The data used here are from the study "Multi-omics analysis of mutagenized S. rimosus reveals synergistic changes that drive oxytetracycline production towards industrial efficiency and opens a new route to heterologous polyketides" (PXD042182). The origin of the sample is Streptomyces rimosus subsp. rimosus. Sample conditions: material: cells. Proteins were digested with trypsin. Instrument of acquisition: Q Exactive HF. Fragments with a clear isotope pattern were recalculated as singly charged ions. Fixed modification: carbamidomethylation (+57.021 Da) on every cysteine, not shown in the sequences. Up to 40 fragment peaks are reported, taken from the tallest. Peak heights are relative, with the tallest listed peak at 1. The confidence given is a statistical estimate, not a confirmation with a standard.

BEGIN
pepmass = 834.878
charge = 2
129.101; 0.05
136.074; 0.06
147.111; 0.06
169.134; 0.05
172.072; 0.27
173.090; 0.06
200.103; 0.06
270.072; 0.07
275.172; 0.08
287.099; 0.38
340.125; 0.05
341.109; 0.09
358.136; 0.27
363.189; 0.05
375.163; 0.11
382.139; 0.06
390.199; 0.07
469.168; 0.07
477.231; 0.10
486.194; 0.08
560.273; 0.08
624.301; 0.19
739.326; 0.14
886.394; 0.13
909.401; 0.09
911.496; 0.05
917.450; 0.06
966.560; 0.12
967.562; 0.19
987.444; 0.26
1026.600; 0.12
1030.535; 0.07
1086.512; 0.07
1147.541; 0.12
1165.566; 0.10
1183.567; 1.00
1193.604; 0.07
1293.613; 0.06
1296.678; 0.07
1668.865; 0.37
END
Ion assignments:
147.111 y_1 +K
275.172 y_3 +AG
390.199 y_4 +D
477.231 y_5 +S
624.301 y_6 +F
739.326 y_7 +D
886.394 y_8 +F
987.444 y_9 +T
1086.512 y_10 +V
1183.567 y_11 +P
172.072 b_2 +NG
287.099 b_3 +D
358.136 b_4 +A
486.194 b_5 +Q
129.101 y_1-H2O
1293.613 y_12-H2O
270.072 b_3-NH3
340.125 b_4-H2O
341.109 b_4-NH3
469.168 b_5-NH3
200.103 int(AQ)
560.273 int(PVTFD)
Top hit: NGDAQPVTFDFSDAGK (confidence 99%)
Calculated mass: 1667.7427 Da; Bonds covered: 13 of 15; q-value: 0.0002; Protein: DUF461 domain-containing protein (SRIMR7_16380, A0ABY3Z0F2)